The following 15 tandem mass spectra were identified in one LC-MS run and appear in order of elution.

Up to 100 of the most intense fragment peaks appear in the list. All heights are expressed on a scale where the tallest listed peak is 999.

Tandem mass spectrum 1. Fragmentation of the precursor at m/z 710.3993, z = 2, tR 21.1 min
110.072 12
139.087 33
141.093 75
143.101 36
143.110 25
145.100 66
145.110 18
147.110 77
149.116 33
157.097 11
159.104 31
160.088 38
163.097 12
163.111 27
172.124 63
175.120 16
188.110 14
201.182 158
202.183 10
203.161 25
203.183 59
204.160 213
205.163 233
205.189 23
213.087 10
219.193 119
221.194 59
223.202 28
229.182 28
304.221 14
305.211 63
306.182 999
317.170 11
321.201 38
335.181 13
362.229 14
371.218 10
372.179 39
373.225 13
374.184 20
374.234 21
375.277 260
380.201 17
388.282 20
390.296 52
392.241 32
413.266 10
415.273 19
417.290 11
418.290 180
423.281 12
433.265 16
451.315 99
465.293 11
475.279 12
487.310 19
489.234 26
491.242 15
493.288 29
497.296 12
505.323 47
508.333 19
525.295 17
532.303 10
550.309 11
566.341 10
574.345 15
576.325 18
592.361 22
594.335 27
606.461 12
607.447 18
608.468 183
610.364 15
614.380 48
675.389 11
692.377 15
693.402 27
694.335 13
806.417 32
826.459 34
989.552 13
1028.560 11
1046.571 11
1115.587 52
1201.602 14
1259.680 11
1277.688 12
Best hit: (itraq8)-STTPDYK(itraq8) - 90%
Bond coverage: 5 of 6
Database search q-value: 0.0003
Peak annotations: y1+ 451.315; y2+ 614.380; y4+ 826.459; y6+ 1028.560; b1+ 392.241; b2+ 493.288; b3+ 594.335; b5+ 806.417; b2-H2O+ 475.279; b3-H2O+ 576.325; a2+ 465.293; a3+ 566.341; cleaved tag 305.211

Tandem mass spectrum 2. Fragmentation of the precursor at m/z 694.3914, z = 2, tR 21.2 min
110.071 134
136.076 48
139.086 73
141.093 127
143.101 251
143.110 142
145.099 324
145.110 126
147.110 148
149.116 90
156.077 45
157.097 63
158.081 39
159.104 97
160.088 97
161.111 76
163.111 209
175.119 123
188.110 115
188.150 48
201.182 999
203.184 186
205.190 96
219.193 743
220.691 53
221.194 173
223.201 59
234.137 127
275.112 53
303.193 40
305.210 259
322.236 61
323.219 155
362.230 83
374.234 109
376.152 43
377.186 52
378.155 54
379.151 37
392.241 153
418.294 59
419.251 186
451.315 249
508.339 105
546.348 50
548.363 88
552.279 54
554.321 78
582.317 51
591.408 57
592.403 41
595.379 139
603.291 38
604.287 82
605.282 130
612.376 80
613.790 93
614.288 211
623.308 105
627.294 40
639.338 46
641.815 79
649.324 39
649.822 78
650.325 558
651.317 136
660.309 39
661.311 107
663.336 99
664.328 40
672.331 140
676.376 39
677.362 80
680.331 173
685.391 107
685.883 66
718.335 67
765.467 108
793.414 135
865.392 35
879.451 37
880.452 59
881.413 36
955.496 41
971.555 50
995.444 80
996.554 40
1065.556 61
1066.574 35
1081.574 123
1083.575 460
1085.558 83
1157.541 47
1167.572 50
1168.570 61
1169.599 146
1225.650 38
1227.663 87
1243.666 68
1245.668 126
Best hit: (itraq8)-SC(cam)AGISGK(itraq8) - 90%
Bond coverage: 7 of 7
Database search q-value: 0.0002
Peak annotations: y1+ 451.315; y2+ 508.339; y3+ 595.379; y5+ 765.467; y7+ 996.554; b1+ 392.241; b2+ 552.279; b3+ 623.308; b4+ 680.331; b5+ 793.414; b6+ 880.452; y5-H2O++ 374.234; precursor-H2O++ 685.391; precursor-NH3++ 685.883; cleaved tag 305.210

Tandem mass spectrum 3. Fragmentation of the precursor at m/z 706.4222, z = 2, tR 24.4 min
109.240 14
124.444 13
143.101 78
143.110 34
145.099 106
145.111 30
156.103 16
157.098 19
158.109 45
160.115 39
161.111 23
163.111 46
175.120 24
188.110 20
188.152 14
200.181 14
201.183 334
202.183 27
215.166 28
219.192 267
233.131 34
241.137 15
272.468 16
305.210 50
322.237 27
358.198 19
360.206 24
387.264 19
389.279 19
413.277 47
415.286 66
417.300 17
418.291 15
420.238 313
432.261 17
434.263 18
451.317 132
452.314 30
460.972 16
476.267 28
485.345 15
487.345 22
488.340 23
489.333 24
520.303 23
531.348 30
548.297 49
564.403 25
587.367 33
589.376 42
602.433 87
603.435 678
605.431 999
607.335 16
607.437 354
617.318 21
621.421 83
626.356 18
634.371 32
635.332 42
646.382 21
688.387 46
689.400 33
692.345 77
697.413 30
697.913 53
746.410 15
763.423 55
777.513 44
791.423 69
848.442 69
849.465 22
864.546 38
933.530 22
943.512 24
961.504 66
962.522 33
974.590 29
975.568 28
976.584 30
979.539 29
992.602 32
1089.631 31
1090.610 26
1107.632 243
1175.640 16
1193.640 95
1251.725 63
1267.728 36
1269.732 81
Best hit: (itraq8)-DQSGVGLK(itraq8) - 99%
Bond coverage: 7 of 7
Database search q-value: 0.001
Peak annotations: y1+ 451.317; y2+ 564.403; y3+ 621.421; y5+ 777.513; y6+ 864.546; y7+ 992.602; b1+ 420.238; b2+ 548.297; b3+ 635.332; b4+ 692.345; b5+ 791.423; b6+ 848.442; y7-H2O+ 974.590; y7-NH3+ 975.568; b3-H2O+ 617.318; b7-H2O+ 943.512; a2+ 520.303; a3+ 607.335; a5+ 763.423; precursor-H2O++ 697.413; precursor-NH3++ 697.913; cleaved tag 305.210

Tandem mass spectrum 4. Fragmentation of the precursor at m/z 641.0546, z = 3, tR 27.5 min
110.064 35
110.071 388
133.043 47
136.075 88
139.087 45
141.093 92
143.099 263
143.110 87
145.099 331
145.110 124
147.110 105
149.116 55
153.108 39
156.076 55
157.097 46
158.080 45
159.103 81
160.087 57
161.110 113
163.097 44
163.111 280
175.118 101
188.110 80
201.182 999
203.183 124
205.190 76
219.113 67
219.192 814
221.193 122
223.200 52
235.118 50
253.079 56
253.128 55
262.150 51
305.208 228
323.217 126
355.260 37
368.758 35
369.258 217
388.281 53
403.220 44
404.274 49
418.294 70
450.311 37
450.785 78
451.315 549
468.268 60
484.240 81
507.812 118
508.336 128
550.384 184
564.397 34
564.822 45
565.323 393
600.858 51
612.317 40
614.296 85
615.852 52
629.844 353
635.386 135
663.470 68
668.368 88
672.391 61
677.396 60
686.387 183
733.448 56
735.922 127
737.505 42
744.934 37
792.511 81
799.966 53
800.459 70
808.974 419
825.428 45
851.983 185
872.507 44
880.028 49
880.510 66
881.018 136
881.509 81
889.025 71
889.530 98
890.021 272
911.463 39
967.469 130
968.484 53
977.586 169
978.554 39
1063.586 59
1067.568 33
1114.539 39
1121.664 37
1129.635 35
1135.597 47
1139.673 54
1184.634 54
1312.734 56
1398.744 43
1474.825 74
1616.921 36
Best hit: (itraq8)-K(itraq8)YNDELVK(itraq8) - 99%
Bond coverage: 7 of 7
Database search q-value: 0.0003
Peak annotations: y1+ 451.315; y2+ 550.384; y3+ 663.470; y4+ 792.511; y7+ 1184.634; b1+ 737.505; b1++ 369.258; b2++ 450.785; b3++ 507.812; b4+ 1129.635; b4++ 565.323; b5++ 629.844; b6++ 686.387; b7++ 735.922; y5-H2O+ 889.530; precursor-NH3+++ 635.386; Imm-Y 136.075; cleaved tag 305.208

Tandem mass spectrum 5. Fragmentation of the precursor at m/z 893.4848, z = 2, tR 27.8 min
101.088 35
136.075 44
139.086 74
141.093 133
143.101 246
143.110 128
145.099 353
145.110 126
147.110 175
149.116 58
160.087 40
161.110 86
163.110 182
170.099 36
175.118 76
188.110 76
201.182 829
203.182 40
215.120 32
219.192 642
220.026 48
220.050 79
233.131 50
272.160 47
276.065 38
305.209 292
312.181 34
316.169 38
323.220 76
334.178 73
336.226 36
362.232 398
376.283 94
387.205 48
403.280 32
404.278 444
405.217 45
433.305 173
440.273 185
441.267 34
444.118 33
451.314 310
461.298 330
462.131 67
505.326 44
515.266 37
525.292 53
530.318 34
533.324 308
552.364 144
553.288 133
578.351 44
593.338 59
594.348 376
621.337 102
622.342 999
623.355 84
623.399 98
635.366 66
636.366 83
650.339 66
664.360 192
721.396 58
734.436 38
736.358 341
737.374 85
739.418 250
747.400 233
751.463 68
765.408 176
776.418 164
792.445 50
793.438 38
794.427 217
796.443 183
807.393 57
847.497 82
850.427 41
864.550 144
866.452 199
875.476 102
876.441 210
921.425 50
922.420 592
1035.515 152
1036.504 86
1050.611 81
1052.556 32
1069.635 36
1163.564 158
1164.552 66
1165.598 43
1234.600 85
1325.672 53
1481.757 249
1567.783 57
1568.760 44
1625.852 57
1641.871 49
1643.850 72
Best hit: (itraq8)-GVC(cam)DADIQATK(itraq8) - 99%
Bond coverage: 10 of 10
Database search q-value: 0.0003
Peak annotations: y1+ 451.314; y2+ 552.364; y3+ 623.399; y4+ 751.463; y5+ 864.550; y7+ 1050.611; y9+ 1325.672; b1+ 362.232; b2+ 461.298; b3+ 621.337; b4+ 736.358; b5+ 807.393; b6+ 922.420; b7+ 1035.515; b8+ 1163.564; b9+ 1234.600; y4-NH3+ 734.436; a2+ 433.305; a3+ 593.338; internal C(cam)DAD 462.131; cleaved tag 305.209

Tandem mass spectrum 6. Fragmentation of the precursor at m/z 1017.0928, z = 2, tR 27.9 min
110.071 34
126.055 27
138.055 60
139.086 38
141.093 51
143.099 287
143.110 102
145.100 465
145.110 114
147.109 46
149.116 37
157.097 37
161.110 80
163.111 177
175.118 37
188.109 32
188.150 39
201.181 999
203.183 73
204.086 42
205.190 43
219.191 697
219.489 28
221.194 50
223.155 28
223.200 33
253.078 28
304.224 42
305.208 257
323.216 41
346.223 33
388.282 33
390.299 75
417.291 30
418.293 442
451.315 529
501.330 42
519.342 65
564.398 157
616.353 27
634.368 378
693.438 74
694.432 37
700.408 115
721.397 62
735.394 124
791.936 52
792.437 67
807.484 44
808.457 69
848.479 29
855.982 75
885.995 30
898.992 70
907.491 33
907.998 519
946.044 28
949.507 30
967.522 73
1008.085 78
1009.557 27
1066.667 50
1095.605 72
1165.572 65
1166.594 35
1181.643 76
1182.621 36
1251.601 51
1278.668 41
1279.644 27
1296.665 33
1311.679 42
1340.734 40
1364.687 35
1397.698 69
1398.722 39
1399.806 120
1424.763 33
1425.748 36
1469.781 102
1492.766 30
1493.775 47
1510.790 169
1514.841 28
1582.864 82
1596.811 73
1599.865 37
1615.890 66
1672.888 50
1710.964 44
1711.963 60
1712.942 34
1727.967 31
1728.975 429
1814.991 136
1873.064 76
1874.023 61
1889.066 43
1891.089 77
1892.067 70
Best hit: (itraq8)-LTDK(itraq8)C(cam)NEIK(itraq8) - 99%
Bond coverage: 8 of 8
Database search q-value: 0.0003
Peak annotations: y1+ 451.315; y2+ 564.398; y3+ 693.438; y4+ 807.484; y5+ 967.522; y6+ 1399.806; y6++ 700.408; y7+ 1514.841; y8+ 1615.890; y8++ 808.457; b1+ 418.293; b2+ 519.342; b3+ 634.368; b4+ 1066.667; b6+ 1340.734; b7+ 1469.781; b7++ 735.394; b8+ 1582.864; b8++ 791.936; y5-H2O+ 949.507; b2-H2O+ 501.330; b3-H2O+ 616.353; a1+ 390.299; precursor-H2O++ 1008.085; cleaved tag 305.208; b8++ isotope 792.437

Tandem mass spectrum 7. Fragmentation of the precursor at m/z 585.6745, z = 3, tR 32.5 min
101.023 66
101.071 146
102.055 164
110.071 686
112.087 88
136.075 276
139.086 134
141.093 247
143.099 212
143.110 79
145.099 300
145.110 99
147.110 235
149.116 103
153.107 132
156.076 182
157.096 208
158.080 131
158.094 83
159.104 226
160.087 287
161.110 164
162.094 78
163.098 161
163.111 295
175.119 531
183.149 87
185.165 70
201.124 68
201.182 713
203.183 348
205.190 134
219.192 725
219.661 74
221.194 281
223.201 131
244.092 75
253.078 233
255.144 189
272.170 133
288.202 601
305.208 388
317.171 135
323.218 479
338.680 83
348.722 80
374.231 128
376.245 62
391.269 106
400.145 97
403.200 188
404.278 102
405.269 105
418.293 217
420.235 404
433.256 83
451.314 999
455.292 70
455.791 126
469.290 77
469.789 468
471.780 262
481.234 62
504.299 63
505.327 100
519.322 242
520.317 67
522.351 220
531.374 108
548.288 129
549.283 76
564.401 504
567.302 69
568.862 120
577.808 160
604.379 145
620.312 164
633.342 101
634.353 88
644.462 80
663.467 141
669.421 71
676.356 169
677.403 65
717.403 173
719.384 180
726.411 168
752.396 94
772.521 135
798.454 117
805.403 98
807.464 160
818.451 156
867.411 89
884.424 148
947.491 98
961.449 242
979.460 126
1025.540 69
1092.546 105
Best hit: (itraq8)-DQQESSLVLK(itraq8) - 99%
Bond coverage: 8 of 9
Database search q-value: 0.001
Peak annotations: y1+ 451.314; y2+ 564.401; y3+ 663.467; b1+ 420.235; b2+ 548.288; b3+ 676.356; b4+ 805.403; b6+ 979.460; b7+ 1092.546; b6-H2O+ 961.449; Imm-Q 101.071; Imm-E 102.055

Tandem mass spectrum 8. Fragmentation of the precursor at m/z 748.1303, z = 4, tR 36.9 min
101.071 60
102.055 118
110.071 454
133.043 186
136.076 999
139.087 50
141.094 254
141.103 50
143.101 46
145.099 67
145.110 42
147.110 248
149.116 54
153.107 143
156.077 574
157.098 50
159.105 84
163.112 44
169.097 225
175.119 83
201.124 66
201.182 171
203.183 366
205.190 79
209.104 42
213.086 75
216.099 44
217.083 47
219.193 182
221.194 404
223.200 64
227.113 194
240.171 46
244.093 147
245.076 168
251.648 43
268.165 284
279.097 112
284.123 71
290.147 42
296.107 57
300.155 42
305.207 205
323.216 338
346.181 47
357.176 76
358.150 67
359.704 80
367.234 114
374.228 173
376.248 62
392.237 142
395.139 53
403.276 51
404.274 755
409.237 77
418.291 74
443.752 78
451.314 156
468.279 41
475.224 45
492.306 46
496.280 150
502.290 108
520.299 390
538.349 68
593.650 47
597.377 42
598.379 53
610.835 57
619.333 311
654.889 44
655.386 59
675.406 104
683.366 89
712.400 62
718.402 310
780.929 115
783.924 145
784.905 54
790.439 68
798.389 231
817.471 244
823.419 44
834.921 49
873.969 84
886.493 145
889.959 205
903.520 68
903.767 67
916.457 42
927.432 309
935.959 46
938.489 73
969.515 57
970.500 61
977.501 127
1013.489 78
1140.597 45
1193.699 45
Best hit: (itraq8)-AGADVVC(cam)YAPDAPQMHVIDHSK(itraq8) - 99%
Bond coverage: 12 of 21
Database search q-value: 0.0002
Peak annotations: y1+ 451.314; y2+ 538.349; y3+ 675.406; y4+ 790.439; y5+ 903.520; y11++ 783.924; y13++ 889.959; y13+++ 593.650; b1+ 376.248; b4+ 619.333; b5+ 718.402; b6+ 817.471; b7+ 977.501; y5-NH3+ 886.493; y5-NH3++ 443.752; internal GAD 244.093; internal APD 284.123; internal C(cam)YA 395.139; Imm-Q 101.071; Imm-H 110.071; Imm-C(cam) 133.043; Imm-Y 136.076

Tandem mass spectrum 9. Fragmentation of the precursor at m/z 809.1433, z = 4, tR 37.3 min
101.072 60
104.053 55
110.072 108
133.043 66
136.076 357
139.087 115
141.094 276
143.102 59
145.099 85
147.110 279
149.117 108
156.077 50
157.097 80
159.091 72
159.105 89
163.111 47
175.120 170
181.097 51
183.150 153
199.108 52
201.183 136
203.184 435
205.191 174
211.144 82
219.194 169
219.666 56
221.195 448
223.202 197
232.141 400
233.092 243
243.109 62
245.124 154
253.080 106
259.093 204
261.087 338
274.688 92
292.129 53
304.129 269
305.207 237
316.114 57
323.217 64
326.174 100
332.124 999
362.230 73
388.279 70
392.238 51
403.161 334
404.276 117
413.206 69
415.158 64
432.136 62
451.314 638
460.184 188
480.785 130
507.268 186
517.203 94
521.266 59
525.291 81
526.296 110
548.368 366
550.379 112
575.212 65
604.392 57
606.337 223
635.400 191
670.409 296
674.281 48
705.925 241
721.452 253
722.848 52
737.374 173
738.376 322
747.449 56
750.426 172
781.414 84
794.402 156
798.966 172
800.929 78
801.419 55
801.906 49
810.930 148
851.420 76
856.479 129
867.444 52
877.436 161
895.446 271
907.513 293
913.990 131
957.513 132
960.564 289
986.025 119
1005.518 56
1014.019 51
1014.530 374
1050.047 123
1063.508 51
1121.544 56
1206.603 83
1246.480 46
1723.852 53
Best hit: (itraq8)-SDVMGTPTC(cam)SEVNQGDYQPLDSPK(itraq8) - 99%
Bond coverage: 11 of 23
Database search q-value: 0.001
Peak annotations: y1+ 451.314; y2+ 548.368; y2++ 274.688; y3+ 635.400; y4+ 750.426; y6+ 960.564; y6++ 480.785; b1+ 392.238; b2+ 507.268; b3+ 606.337; b4+ 737.374; b5+ 794.402; b6+ 895.446; b6-H2O+ 877.436; internal DVMG 403.161; internal NQGD 415.158; internal TPTC(cam) 460.184; internal PTC(cam)SE 575.212; internal PTC(cam)SEV 674.281; Imm-Q 101.072; Imm-M 104.053; Imm-C(cam) 133.043; Imm-Y 136.076

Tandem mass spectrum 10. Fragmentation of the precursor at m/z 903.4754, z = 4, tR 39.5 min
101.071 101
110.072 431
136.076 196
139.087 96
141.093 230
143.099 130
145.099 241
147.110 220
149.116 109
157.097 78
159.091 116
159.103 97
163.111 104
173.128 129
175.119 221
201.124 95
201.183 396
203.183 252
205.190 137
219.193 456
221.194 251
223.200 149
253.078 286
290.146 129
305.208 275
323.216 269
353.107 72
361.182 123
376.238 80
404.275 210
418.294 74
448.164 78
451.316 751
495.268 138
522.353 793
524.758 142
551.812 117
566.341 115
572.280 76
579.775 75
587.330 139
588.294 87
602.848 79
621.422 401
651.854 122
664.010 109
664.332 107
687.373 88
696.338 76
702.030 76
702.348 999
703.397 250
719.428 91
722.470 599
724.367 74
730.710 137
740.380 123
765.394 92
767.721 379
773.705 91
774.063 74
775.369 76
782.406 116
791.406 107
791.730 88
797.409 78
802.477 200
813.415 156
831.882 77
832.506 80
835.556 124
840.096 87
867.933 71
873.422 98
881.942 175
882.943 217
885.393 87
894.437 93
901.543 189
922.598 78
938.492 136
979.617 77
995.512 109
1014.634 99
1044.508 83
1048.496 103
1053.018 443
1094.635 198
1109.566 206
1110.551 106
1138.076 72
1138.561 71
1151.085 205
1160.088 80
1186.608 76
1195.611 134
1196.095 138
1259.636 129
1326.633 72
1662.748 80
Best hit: (itraq8)-RQAEAELAEAHDHINDITAQNGSLTVAK(itraq8) - 99%
Bond coverage: 21 of 27
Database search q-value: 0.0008
Peak annotations: y1+ 451.316; y2+ 522.353; y3+ 621.422; y4+ 722.470; y5+ 835.556; y6+ 922.598; y7+ 979.617; b6++ 495.268; b7++ 551.812; b8++ 587.330; b9++ 651.854; b10++ 687.373; b12++ 813.415; b13++ 881.942; b13+++ 588.294; b14++ 938.492; b15++ 995.512; b15+++ 664.010; b16++ 1053.018; b16+++ 702.348; b17++ 1109.566; b18++ 1160.088; b19++ 1195.611; b19+++ 797.409; b20++ 1259.636; b20+++ 840.096; y9-NH3++ 602.848; b13-NH3++ 873.422; b16-NH3++ 1044.508; b18-H2O++ 1151.085; b19-H2O++ 1186.608; internal SL-CO 173.128; internal SL 201.124; Imm-Q 101.071; Imm-H 110.072

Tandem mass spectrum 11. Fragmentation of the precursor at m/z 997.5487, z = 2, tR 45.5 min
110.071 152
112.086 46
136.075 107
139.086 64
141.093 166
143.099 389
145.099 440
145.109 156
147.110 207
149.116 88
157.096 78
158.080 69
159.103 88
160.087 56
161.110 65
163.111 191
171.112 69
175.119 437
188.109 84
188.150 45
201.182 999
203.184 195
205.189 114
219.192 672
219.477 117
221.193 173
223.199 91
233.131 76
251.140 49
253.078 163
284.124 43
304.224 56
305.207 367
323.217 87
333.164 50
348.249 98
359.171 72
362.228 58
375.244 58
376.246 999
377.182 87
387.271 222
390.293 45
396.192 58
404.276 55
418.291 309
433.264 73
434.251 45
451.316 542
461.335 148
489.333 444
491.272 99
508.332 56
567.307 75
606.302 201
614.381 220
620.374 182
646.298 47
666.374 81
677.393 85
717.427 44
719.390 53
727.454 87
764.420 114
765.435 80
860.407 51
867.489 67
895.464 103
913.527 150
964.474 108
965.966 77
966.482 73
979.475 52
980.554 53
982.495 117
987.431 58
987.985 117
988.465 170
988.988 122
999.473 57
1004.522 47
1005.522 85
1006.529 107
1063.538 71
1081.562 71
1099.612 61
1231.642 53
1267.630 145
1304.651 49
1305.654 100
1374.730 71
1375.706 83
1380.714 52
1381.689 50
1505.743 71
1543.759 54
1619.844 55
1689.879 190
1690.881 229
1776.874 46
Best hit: (itraq8)-AIMGSMSVGEIYK(itraq8) - 99%
Bond coverage: 11 of 12
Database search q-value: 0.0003
Peak annotations: y1+ 451.316; y2+ 614.381; y3+ 727.454; y5+ 913.527; y7+ 1099.612; y10+ 1374.730; y11+ 1505.743; b1+ 376.246; b2+ 489.333; b3+ 620.374; b4+ 677.393; b5+ 764.420; b6+ 895.464; b7+ 982.495; b8+ 1081.562; b10+ 1267.630; b11+ 1380.714; b12+ 1543.759; b7-H2O+ 964.474; b8-H2O+ 1063.538; a1+ 348.249; a2+ 461.335; Imm-Y 136.075

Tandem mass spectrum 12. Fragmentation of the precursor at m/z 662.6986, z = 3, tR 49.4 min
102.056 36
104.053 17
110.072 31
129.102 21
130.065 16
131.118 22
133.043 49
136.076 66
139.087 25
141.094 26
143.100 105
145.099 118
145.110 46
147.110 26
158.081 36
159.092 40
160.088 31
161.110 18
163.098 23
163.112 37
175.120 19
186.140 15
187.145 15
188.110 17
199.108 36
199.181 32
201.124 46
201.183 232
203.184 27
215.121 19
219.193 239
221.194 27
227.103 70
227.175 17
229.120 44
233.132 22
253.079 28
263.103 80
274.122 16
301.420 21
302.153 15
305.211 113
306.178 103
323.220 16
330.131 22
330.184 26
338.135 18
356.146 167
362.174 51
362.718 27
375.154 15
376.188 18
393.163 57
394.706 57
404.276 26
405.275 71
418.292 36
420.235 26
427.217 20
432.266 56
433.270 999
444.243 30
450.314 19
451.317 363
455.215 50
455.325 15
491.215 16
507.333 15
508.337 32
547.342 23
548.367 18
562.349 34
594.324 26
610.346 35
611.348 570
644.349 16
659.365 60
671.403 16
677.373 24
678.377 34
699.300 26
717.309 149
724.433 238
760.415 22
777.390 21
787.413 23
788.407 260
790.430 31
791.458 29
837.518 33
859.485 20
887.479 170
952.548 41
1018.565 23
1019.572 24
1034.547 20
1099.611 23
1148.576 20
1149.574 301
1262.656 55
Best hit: (itraq8)-QPEEVFDIIC(cam)K(itraq8) - 99%
Bond coverage: 9 of 10
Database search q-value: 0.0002
Peak annotations: y1+ 451.317; y2+ 611.348; y2++ 306.178; y3+ 724.433; y3++ 362.718; y4+ 837.518; y5+ 952.548; y6+ 1099.611; b1+ 433.270; b3+ 659.365; b4+ 788.407; b5+ 887.479; b6+ 1034.547; b7+ 1149.574; b8+ 1262.656; y2-NH3+ 594.324; a1+ 405.275; a4+ 760.415; a5+ 859.485; internal PE-CO 199.108; internal II-CO 199.181; internal EV-CO 201.124; internal PE 227.103; internal II 227.175; internal EV 229.120; internal FD 263.103; internal IC(cam) 274.122; internal PEE-H2O 338.135; internal PEE 356.146; internal VFD 362.174; internal EVF 376.188; internal PEEV 455.215; internal EVFD 491.215; internal PEEVFD 717.309; Imm-E 102.056; Imm-C(cam) 133.043; cleaved tag 305.211

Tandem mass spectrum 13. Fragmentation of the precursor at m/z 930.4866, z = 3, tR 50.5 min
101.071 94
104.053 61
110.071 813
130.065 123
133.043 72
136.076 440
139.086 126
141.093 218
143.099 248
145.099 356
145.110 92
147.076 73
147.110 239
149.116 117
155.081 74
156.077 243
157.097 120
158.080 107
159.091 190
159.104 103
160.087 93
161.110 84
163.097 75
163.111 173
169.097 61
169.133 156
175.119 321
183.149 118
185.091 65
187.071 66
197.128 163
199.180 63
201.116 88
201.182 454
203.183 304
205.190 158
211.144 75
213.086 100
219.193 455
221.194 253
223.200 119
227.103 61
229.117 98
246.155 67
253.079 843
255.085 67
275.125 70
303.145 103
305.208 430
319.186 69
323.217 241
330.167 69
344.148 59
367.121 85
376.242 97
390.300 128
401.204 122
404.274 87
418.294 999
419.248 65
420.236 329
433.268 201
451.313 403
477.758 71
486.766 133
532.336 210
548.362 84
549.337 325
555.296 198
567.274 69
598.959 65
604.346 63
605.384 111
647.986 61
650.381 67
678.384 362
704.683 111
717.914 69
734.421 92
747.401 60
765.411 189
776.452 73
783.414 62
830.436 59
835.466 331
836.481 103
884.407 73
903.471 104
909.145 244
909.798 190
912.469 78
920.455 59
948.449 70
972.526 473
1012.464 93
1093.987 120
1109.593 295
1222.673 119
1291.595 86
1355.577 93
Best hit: (itraq8)-DM(ox)TSEQLDDVLLHHTEIVFAR - 90%
Bond coverage: 13 of 20
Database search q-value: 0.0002
Peak annotations: y1+ 175.119; y2+ 246.155; y5+ 605.384; y6+ 734.421; y7+ 835.466; y8+ 972.526; y8++ 486.766; y9+ 1109.593; y9++ 555.296; y10+ 1222.673; y12++ 717.914; b1+ 420.236; b2+ 567.274; b5+ 884.407; b6+ 1012.464; b9+ 1355.577; y8-H2O++ 477.758; b9-CH4SO+ 1291.595; precursor-CH4SO+++ 909.145; internal LDD 344.148; Imm-Q 101.071; Imm-M 104.053; Imm-H 110.071

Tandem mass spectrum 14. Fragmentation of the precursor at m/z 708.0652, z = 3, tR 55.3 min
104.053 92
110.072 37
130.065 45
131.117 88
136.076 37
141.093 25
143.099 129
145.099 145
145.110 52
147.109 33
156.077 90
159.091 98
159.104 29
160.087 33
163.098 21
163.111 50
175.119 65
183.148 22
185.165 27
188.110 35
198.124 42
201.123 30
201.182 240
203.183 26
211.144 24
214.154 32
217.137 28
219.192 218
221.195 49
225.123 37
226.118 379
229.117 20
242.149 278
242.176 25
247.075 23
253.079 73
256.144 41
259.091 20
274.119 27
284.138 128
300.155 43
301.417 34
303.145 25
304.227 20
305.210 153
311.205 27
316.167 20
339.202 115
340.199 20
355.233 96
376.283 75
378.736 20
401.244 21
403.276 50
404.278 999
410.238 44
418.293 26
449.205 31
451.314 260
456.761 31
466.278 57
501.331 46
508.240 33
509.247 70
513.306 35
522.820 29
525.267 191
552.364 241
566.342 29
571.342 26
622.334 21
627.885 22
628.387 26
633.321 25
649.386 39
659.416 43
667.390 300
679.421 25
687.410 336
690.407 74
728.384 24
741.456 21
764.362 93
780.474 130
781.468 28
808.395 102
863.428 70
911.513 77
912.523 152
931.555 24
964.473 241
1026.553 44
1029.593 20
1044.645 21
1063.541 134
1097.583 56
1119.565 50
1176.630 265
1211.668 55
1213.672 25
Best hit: (itraq8)-VPWPQIADMLDTK(itraq8) - 99%
Bond coverage: 10 of 12
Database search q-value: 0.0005
Peak annotations: y1+ 451.314; y2+ 552.364; y3+ 667.390; y4+ 780.474; y5+ 911.513; y7+ 1097.583; b1+ 404.278; b2+ 501.331; b3+ 687.410; b5+ 912.523; b8+ 1211.668; y3-H2O+ 649.386; a1+ 376.283; a3+ 659.416; internal IAD 300.155; internal PQI 339.202; internal PQIA 410.238; internal PWPQ 509.247; internal PQIAD 525.267; internal PWPQI 622.334; Imm-M 104.053; Imm-W 159.091; cleaved tag 305.210

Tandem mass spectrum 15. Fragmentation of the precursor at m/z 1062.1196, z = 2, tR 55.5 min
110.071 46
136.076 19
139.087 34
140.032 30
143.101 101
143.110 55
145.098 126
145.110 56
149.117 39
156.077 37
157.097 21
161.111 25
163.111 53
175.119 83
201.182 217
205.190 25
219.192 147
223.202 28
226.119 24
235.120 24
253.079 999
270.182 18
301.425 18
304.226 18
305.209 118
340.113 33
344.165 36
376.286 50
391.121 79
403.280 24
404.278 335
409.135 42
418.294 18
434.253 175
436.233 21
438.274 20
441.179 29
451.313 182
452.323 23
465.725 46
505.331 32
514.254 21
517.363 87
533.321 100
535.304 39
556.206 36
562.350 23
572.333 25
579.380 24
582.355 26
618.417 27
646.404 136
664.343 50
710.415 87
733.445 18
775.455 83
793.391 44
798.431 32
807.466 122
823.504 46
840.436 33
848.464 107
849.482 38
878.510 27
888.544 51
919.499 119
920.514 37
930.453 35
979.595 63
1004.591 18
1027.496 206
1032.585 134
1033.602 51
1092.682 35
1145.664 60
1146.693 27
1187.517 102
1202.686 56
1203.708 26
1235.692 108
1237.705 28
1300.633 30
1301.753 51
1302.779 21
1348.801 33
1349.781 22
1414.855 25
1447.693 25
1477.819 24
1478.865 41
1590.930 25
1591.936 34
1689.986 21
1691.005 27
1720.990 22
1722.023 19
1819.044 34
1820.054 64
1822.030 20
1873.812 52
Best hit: (itraq8)-EVIELPLLNPELFHR - 90%
Bond coverage: 8 of 14
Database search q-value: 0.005
Peak annotations: y1+ 175.119; y4+ 572.333; y6+ 798.431; y10+ 1235.692; y12+ 1477.819; y13+ 1590.930; y14+ 1689.986; b1+ 434.253; b2+ 533.321; b3+ 646.404; b4+ 775.455; b5+ 888.544; a2+ 505.331; a3+ 618.417; Imm-H 110.071; y13+ isotope 1591.936
Further peaks fit a co-eluting peptide: (itraq8)-VLESDALIGVIMQK(itraq8) [z=2] - b2+ 517.363; y2+ 579.380; y3+ 710.415; b4+ 733.445; y4+ 823.504; b5+ 848.464; y6+ 979.595; b7+ 1032.585; y7+ 1092.682; b11+ 1414.855; y11+ 1478.865; y13+ 1720.990

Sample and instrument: Source organism: Penaeus vannamei. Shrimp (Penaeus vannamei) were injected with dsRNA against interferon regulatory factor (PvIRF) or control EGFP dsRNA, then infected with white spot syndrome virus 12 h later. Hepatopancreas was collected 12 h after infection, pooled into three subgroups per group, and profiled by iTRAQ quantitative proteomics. The sample: material: hepatopancreas; treatment: white spot syndrome virus infection; time: 12 h post infection. Enzyme used for proteolysis: trypsin. Note that the instrument was Q Exactive HF.